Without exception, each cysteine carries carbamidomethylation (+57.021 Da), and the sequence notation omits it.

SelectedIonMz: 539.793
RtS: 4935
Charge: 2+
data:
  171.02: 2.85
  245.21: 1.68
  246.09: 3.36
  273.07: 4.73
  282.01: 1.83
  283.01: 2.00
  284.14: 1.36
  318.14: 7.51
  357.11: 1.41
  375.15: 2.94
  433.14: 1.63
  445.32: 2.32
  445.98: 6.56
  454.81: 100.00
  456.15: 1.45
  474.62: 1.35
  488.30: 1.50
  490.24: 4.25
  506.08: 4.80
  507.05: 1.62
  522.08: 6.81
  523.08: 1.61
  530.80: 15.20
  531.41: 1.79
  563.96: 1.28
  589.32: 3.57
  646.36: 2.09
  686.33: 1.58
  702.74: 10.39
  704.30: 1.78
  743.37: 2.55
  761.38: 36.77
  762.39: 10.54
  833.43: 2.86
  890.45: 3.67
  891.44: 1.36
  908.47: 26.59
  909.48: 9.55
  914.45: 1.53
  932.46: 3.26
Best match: GLFN(+0.98)GTIEVK
Posterior probability: 99%
Alternative assignments: none in contention
PTMs: deamidation on N4; Molecular formula: C49H79N11O16; Monoisotopic mass: 1077.5706 Da; Explained intensity: 81%; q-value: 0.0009; Protein: Metal-dependent carboxypeptidase (HNR31_002281, A0A7V9Z7J1); Taxon: Thermaerobacillus caldiproteolyticus
Assigned peaks:
m/z 246.09: y2
m/z 375.15: y3
m/z 488.30: y4
m/z 589.32: y5
m/z 646.36: y6
m/z 761.38: y7
m/z 908.47: y8
m/z 454.81: y8^2
m/z 171.02: b2
m/z 318.14: b3
m/z 490.24: b5
m/z 704.30: b7
m/z 833.43: b8
m/z 932.46: b9
m/z 743.37: y7-H2O
m/z 890.45: y8-H2O
m/z 686.33: b7-H2O
m/z 914.45: b9-H2O
m/z 530.80: precursor-H2O^2
m/z 762.39: y7+i
m/z 909.48: y8+i

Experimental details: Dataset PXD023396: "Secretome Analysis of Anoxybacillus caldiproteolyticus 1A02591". The sample is from Thermaerobacillus caldiproteolyticus. Recorded for this sample: strain: 1A02591; material: culture supernatant (secretome); medium: casein medium (0.3% casein, 0.2% yeast extract, artificial seawater, pH 7.5); time: 12 h growth at 55°C; extract: TCA/acetone precipitated proteins, trypsin digest; genome: JAEILW000000000. The digesting enzyme was trypsin. Instrument and fragmentation method: LTQ Orbitrap Elite, CID. Expect fragment mass errors of up to 0.5 m/z.